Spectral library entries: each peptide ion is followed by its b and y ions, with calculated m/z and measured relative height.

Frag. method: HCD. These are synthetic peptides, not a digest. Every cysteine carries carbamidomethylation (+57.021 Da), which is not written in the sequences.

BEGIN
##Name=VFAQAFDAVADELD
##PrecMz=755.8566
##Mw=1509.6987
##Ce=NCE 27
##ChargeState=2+
134.045 (I=22)(y1) 247.129 (I=100)(y2)
318.181 (I=10)(b3) 376.171 (I=15)(y3)
446.240 (I=14)(b4) 517.277 (I=23)(b5)
562.235 (I=25)(y5) 661.304 (I=15)(y6)
664.345 (I=18)(b6) 732.341 (I=12)(y7)
779.372 (I=23)(b7) 850.409 (I=61)(b8)
949.478 (I=62)(b9) 1020.515 (I=19)(b10)
1135.542 (I=28)(b11) 1264.584 (I=31)(b12)
END

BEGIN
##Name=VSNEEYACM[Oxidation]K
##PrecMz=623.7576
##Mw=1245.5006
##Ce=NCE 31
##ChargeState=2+
147.113 (I=7)(y1) 187.108 (I=39)(b2)
294.148 (I=22)(y2) 301.151 (I=9)(b3)
344.643 (I=3)(y5++) 430.193 (I=15)(b4)
454.179 (I=44)(y3) 473.686 (I=2)(y7++)
525.216 (I=72)(y4) 530.707 (I=10)(y8++)
559.236 (I=6)(b5) 574.223 (I=7)(y9++)
688.279 (I=100)(y5) 722.299 (I=1)(b6)
817.322 (I=79)(y6) 946.365 (I=45)(y7)
1060.407 (I=48)(y8) 1147.439 (I=52)(y9)
END

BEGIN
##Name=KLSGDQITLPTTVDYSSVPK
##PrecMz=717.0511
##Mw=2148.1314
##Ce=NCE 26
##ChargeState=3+
147.113 (I=5)(y1) 244.166 (I=43)(y2)
315.166 (I=3)(b6++) 422.232 (I=26)(b8++)
430.266 (I=3)(y4) 447.732 (I=3)(y8++)
478.774 (I=4)(b9++) 517.298 (I=7)(y5)
597.306 (I=87)(y11++) 629.325 (I=16)(b6)
653.848 (I=8)(y12++) 680.361 (I=16)(y6)
742.409 (I=14)(b7) 795.388 (I=34)(y7)
843.457 (I=36)(b8) 894.457 (I=19)(y8)
956.541 (I=100)(b9) 995.504 (I=23)(y9)
1096.552 (I=12)(y10) 1154.642 (I=5)(b11)
1193.605 (I=73)(y11)
END

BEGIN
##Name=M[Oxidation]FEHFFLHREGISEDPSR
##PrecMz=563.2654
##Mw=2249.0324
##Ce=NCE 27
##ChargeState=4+
175.119 (I=14)(y1) 180.106 (I=22)(y3++)
237.619 (I=6)(y4++) 262.151 (I=6)(y2)
295.111 (I=8)(b2) 345.656 (I=6)(y6++)
359.204 (I=100)(y3) 424.154 (I=6)(b3)
428.209 (I=8)(y11+++) 465.904 (I=6)(y12+++)
474.231 (I=31)(y4) 514.927 (I=3)(y13+++)
520.919 (I=8)(b12+++) 549.929 (I=11)(b13+++)
561.213 (I=8)(b4) 563.950 (I=14)(y14+++)
573.281 (I=6)(y10++) 592.944 (I=11)(b14+++)
603.273 (I=14)(y5) 609.636 (I=19)(y15+++)
631.286 (I=64)(b15+++) 641.810 (I=36)(y11++)
652.650 (I=28)(y16+++) 690.305 (I=17)(y6)
698.352 (I=33)(y12++) 701.673 (I=28)(y17+++)
708.281 (I=3)(b5) 724.332 (I=6)(b11++)
771.887 (I=22)(y13++) 780.874 (I=11)(b12++)
824.390 (I=6)(b13++) 845.421 (I=6)(y14++)
855.349 (I=6)(b6) 888.912 (I=3)(b14++)
946.425 (I=8)(b15++) 968.433 (I=3)(b7)
END